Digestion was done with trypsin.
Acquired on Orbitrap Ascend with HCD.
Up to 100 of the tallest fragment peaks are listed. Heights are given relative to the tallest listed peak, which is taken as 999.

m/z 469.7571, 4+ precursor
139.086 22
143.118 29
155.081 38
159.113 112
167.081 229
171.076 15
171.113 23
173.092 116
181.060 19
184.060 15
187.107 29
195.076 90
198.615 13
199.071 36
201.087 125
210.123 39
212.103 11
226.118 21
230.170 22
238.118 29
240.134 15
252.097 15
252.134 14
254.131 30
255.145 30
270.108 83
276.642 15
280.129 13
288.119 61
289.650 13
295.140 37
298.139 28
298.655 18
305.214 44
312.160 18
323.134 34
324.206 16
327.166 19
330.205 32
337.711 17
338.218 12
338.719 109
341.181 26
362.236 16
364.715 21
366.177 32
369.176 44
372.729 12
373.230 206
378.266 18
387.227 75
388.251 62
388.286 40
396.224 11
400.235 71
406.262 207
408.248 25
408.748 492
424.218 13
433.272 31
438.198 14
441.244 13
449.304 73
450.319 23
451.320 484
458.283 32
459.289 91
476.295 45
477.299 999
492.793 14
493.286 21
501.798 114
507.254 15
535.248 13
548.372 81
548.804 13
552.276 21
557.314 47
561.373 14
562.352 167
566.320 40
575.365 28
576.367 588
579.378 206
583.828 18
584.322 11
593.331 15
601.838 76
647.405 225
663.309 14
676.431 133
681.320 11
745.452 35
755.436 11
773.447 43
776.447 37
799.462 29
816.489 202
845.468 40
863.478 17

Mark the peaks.
451.320 is y1, 579.378 is y2, 676.431 is y3, 338.719 is y3^2, 406.262 is b1, 477.299 is b2, 576.367 is b3, 647.405 is b4, 776.447 is b5, 863.478 is b6, 562.352 is y2-NH3, 330.205 is y3-NH3^2, 745.452 is y4-H3PO4, 373.230 is y4-H3PO4^2, 816.489 is y5-H3PO4, 408.748 is y5-H3PO4^2, 458.283 is y6-H3PO4^2, 501.798 is y7-H3PO4^2, 566.320 is y8-H3PO4^2, 601.838 is y9-H3PO4^2, 459.289 is b2-H2O, 845.468 is b6-H2O, 378.266 is a1, 449.304 is a2, 548.372 is a3, 143.118 is int. AV-CO, 159.113 is int. SV-CO, 171.113 is int. AV, 173.092 is int. AE-CO, 187.107 is int. SV, 201.087 is int. AE, 226.118 is int. PQ, 270.108 is int. AES-H2O, 288.119 is int. AES, 305.214 is cleaved tag

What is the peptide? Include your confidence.
[TMTpro]-TAVAESVAS[Phospho]PQK[TMTpro]
Est. probability: 99%

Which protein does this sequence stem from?
TP53-binding protein 1 (TP53BP1, Q12888), residues 1020 to 1031.

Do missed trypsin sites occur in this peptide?
No missed sites.

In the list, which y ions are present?
y1, y2 and y3.